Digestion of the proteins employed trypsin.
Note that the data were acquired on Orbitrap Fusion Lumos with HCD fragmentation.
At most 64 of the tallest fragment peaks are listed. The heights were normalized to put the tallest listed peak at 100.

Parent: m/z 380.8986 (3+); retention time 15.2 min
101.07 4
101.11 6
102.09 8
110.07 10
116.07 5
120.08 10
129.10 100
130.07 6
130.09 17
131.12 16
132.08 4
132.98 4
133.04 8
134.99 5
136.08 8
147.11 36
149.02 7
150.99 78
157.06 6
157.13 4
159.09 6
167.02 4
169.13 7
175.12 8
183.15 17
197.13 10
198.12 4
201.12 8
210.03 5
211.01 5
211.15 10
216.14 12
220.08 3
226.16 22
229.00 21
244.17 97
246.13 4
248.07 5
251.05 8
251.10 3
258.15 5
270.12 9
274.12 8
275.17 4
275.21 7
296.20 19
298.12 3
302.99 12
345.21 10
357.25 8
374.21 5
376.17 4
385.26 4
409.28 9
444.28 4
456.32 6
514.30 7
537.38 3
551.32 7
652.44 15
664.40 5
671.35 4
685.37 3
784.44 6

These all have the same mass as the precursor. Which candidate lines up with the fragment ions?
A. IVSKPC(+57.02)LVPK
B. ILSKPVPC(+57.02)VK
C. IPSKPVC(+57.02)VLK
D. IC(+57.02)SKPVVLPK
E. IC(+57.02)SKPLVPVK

Chosen: D (IC(+57.02)SKPVVLPK). Matches (b and y ions) = 5 for A, 2 for B, 3 for C, 9 for D and 4 for E.

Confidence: 99%
Labelled peaks:
147.11	y1
244.17	y2
357.25	y3
456.32	y4
652.44	y6
514.30	y9++
274.12	b2
685.37	b6
784.44	b7
129.10	y1-H2O
130.09	y1-NH3
226.16	y2-H2O
246.13	a2
296.20	internal-PVV
376.17	internal-C(+57.02)SK
409.28	internal-PVVL
101.11	immonium K
133.04	immonium C(cam)